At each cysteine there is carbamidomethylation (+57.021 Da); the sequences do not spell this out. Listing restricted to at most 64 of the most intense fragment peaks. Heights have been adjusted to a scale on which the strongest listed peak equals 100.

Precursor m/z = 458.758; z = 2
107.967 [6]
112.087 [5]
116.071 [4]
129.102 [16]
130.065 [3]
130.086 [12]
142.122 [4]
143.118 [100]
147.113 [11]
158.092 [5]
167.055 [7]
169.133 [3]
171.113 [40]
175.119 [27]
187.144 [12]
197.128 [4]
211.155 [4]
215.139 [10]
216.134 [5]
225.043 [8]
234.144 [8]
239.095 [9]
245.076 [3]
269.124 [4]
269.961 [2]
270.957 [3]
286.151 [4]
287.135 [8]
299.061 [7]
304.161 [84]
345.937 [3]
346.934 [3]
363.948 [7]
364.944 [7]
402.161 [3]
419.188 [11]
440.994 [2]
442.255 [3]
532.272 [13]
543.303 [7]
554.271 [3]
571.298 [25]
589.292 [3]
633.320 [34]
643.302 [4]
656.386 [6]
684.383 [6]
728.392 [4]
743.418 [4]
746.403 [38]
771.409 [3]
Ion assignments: 112.087 (immonium R-NH3), 143.118 (a2), 158.092 (y1-NH3), 171.113 (b2), 175.119 (y1), 187.144 (LT-CO internal), 197.128 (LT-H2O internal), 215.139 (LT internal), 245.076 (DE internal), 286.151 (y2-H2O), 287.135 (y2-NH3), 304.161 (y2), 402.161 (y3-NH3), 419.188 (y3), 532.272 (y4), 633.320 (y5), 728.392 (y6-H2O), 746.403 (y6)
Interpretation: AVLTLDER
Estimated probability: 0.99
PTMs: none; Formula: C39H69N11O14; Theoretical neutral mass: 915.5025 Da; Explained intensity: 67%; Bonds covered: 6 of 7; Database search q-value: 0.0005; Taxon: Rattus norvegicus; Order not shown by the fragments: A1-V2

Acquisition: Derived from Rattus norvegicus. Sample details: method: nanoLC-MS/MS, data-dependent acquisition, label-free. Proteins were digested with trypsin.